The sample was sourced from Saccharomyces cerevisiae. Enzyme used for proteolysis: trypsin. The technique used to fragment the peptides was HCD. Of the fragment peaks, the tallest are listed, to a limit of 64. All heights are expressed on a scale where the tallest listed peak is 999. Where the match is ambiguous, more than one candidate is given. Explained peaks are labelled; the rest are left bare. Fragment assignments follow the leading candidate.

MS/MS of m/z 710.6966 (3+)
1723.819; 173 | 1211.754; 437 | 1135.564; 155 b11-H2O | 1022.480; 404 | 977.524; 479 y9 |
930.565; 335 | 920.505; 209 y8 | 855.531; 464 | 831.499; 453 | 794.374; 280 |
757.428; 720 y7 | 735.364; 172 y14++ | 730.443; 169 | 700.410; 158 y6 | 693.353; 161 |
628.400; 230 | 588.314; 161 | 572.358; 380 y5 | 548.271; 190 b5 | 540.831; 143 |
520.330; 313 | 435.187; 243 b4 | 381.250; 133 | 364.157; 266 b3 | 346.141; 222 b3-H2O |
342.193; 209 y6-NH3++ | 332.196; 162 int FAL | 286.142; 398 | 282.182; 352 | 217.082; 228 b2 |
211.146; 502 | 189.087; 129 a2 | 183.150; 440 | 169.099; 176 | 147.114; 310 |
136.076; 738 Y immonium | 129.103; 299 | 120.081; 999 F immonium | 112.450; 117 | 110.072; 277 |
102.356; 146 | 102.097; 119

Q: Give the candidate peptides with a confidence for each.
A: {"DTFALIGYGSQGYGQGLNLR": 0.99}

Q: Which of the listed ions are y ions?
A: y5, y6, y7, y8, y9 and y14.